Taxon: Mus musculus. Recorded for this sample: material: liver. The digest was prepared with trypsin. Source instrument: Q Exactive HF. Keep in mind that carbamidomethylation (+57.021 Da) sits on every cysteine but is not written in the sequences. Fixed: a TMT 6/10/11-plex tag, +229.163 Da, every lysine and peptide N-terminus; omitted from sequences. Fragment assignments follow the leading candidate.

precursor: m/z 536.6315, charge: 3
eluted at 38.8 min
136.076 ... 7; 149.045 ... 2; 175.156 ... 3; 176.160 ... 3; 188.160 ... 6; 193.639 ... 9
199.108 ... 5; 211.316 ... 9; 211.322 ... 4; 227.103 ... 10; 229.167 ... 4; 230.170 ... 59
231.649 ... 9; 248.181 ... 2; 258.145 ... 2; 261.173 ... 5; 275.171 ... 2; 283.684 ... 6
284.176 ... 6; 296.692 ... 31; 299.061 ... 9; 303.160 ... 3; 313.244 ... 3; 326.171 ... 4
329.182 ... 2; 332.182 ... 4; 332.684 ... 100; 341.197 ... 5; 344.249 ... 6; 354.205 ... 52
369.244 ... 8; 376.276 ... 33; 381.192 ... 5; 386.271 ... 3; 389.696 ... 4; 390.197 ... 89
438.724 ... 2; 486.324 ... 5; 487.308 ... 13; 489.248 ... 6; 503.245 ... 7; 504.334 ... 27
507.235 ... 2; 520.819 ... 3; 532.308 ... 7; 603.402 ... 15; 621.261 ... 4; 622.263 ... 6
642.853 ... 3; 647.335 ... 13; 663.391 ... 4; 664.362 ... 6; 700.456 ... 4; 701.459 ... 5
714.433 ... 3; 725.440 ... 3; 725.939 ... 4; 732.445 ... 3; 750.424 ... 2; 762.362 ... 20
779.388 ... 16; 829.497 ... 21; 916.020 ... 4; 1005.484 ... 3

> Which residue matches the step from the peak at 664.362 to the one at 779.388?
The match is aspartate (D): gap 115.026, residue mass 115.027.

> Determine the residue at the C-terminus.
That is lysine (K).

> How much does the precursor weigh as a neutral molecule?
Mass (neutral) 1606.873 Da, computed as (m/z − 1.00728) × 3.

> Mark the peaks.
imm. Y 136.076
b1²⁺ 193.639
int(PE-CO) 199.108
int(PE) 227.103
whole tag 230.170
b2²⁺ 275.171
int(PEV) 326.171
b3²⁺ 332.684
y1 376.276
b4-H2O²⁺ 381.192
b1 386.271
b4²⁺ 390.197
b5²⁺ 438.724
y2-H2O 486.324
y2-NH3 487.308
b6²⁺ 503.245
y2 504.334
b2-NH3 532.308
y3 603.402
b3-NH3 647.335
b3 664.362
y4-H2O 714.433
y4 732.445
b4-NH3 762.362
b4 779.388
y5 829.497
b6 1005.484

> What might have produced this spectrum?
{"RYDDPEVQK": "99%"}

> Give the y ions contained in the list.
y1, y2, y3, y4 and y5.